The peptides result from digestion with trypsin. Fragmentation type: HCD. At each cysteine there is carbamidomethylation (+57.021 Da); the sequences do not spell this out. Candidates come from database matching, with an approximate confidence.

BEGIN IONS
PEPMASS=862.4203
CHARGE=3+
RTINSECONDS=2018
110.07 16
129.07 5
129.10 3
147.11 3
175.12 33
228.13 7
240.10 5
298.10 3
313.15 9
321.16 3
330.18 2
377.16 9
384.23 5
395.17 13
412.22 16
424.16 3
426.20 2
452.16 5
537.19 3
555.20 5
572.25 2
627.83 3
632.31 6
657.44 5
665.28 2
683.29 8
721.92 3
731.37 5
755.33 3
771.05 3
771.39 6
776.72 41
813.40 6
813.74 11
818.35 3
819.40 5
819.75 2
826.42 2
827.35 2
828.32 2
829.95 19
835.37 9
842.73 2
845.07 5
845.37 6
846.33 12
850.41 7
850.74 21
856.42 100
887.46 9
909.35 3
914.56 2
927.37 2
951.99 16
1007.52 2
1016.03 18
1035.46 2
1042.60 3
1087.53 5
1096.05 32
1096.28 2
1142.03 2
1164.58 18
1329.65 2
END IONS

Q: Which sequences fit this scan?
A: EQHCKEDSERLMEQQGALLKR
Match probability: 0.99

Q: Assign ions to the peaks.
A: H immonium at 110.07, int GA at 129.07, y1 at 175.12, b2-H2O at 240.10, int HC at 298.10, b3-H2O at 377.16, b3 at 395.17, b4-H2O at 537.19, y6 at 657.44, b5-H2O at 665.28, b5 at 683.29, y12^2+ at 721.92, y19^3+ at 776.72, y20^3+ at 819.40, y14^2+ at 829.95, precursor-H2O^3+ at 856.42, y15^2+ at 887.46, b7-H2O at 909.35, y16^2+ at 951.99, y17-NH3^2+ at 1007.52, y17^2+ at 1016.03, y9 at 1042.60, y18-NH3^2+ at 1087.53, y18^2+ at 1096.05, b19^2+ at 1142.03, y19^2+ at 1164.58